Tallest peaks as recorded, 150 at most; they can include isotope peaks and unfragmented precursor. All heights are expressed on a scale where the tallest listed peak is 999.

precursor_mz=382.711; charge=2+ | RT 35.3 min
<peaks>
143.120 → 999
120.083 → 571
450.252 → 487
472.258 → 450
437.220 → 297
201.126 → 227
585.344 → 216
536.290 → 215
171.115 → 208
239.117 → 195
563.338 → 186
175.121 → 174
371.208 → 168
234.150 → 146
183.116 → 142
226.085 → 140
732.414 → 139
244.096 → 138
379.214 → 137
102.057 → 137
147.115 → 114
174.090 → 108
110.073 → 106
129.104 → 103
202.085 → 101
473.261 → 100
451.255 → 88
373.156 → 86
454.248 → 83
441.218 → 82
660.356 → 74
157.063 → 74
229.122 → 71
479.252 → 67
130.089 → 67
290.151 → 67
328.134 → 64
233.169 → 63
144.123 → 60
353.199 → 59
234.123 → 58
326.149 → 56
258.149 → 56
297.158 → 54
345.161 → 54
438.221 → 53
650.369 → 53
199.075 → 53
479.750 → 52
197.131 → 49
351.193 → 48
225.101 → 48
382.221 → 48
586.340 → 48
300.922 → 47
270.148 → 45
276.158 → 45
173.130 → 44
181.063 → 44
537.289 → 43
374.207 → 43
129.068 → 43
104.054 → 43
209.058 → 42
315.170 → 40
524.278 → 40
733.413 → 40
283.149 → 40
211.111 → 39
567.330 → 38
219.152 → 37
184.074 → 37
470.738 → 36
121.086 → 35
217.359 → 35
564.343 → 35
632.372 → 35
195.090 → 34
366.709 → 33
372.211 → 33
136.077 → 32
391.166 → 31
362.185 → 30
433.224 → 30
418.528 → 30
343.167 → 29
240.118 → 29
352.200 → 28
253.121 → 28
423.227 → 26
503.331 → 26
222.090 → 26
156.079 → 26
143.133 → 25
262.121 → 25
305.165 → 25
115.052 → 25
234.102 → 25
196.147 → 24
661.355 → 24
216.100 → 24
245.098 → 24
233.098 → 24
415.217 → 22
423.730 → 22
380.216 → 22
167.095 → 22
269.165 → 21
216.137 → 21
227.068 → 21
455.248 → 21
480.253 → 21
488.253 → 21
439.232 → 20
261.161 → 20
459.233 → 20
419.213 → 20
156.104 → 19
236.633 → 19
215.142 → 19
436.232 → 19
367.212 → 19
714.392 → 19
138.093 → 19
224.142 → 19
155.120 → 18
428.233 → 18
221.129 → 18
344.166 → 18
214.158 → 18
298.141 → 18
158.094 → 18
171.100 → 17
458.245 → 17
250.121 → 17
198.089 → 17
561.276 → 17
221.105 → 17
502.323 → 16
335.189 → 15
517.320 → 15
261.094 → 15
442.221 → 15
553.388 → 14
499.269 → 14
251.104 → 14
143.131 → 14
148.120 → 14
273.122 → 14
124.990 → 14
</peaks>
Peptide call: NSIAGFR (0.99)
Formula: C33H53N11O10 | Intensity explained: 22% | From protein: Large ribosomal subunit protein uL5 (rplE, A0AAW9KBD3) | Protein positions: 72-78 | Precursor neutral mass: 763.407 Da | Stretches of unproven order: G5-F6
Annotated peaks: 120.083 imm F, 121.086 imm F M+1, 158.094 y1-NH3, 174.090 a2, 175.121 y1, 184.074 b2-H2O, 202.085 b2, 297.158 b3-H2O, 298.141 b3-NH3, 305.165 y2-NH3, 315.170 b3, 362.185 y3-NH3, 379.214 y3, 380.216 y3 M+1, 433.224 y4-NH3, 450.252 y4, 451.255 y4 M+1, 563.338 y5, 564.343 y5 M+1, 650.369 y6

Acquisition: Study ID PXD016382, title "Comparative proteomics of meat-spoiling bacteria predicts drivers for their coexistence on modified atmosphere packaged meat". Protease for the digest: trypsin. Instrument: Q Exactive HF-X (fragmentation by HCD).